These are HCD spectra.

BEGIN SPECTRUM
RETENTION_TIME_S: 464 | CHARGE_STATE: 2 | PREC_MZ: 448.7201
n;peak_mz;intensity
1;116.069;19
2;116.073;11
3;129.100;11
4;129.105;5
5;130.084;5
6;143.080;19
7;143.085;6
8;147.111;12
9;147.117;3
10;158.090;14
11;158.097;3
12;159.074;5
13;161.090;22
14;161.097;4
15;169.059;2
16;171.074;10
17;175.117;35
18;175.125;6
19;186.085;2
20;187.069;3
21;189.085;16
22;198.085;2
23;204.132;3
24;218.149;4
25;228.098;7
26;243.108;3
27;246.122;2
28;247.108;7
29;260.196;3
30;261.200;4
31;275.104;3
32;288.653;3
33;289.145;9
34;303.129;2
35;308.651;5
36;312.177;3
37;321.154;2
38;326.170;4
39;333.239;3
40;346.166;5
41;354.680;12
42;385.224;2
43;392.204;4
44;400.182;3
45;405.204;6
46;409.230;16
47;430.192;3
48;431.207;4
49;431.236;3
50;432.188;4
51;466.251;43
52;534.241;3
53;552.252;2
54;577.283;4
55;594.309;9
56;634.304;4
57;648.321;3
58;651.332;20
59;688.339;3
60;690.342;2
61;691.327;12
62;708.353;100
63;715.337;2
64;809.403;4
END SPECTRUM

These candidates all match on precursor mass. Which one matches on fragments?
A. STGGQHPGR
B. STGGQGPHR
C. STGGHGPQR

Option B.

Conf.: 99%
Explained peaks:
158.090: y1-NH3
159.074: internal-TG
161.090: a2
171.074: b2-H2O
175.117: y1
189.085: b2
228.098: b3-H2O
243.108: internal-GGQ
289.145: y5-NH3^2
303.129: b4
312.177: y2
326.170: y6^2
346.166: y7-NH3^2
354.680: y7^2
392.204: y3-NH3
405.204: y8^2
409.230: y3
466.251: y4
577.283: y5-NH3
594.309: y5
634.304: y6-NH3
651.332: y6
691.327: y7-NH3
708.353: y7
809.403: y8